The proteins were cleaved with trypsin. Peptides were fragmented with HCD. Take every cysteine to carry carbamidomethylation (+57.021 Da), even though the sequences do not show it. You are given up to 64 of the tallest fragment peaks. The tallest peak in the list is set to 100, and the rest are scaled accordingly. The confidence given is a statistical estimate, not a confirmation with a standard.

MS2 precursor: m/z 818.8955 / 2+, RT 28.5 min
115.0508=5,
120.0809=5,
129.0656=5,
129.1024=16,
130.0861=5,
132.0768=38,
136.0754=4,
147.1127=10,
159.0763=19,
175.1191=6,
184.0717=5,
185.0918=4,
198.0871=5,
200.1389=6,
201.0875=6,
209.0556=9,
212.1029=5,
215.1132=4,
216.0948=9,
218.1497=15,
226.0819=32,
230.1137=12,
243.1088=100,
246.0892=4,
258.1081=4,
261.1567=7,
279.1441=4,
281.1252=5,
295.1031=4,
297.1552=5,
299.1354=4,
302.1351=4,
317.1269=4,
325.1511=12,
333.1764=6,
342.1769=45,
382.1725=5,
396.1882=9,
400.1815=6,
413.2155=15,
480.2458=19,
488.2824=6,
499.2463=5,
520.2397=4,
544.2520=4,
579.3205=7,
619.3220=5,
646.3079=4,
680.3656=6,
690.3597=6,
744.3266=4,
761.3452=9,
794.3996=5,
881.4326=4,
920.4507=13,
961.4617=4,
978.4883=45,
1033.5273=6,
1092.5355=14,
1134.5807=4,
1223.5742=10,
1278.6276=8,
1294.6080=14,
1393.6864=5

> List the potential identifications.
TGAEGSTLTEAMNINK [99%]

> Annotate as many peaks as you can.
129.1024 (y1-H2O), 130.0861 (y1-NH3), 147.1127 (y1), 159.0763 (b2), 212.1029 (b3-H2O), 230.1137 (b3), 261.1567 (y2), 488.2824 (y4), 619.3220 (y5), 690.3597 (y6), 920.4507 (y8), 1033.5273 (y9), 1134.5807 (y10), 1278.6276 (y12)
Probable co-eluting peptide: NQVAMNPSNTVFDAK (2+, m/z 818.39): 218.1497 (y2), 243.1088 (b2), 333.1764 (y3), 342.1769 (b3), 413.2155 (b4), 480.2458 (y4), 544.2520 (b5), 680.3656 (y6), 794.3996 (y7), 881.4326 (y8), 978.4883 (y9), 1092.5355 (y10), 1223.5742 (y11), 1294.6080 (y12), 1393.6864 (y13)